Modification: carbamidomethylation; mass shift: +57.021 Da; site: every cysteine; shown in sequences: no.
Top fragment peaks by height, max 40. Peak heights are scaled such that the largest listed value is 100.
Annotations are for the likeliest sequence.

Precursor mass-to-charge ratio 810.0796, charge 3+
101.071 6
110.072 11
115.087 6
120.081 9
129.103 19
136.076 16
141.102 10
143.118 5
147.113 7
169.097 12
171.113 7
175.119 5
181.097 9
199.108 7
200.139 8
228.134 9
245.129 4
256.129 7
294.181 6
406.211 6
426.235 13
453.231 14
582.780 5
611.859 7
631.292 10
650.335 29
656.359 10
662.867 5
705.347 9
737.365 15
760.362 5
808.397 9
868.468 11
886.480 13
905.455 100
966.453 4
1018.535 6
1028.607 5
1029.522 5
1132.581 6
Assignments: no ion series assigned
Ranked matches: none found

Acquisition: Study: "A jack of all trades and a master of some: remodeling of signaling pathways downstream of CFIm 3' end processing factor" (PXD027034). Organism: Homo sapiens. Urea lysis, reduction and alkylation, Lys-C/trypsin digestion, C18 desalting, TMT 6-plex labelling, IMAC phosphopeptide enrichment; nano-LC C18 90 min gradient, Q Exactive HF, top-10 data-dependent acquisition. Experimental condition: material: cultured cells (cell line). MS/MS acquired on Q Exactive HF.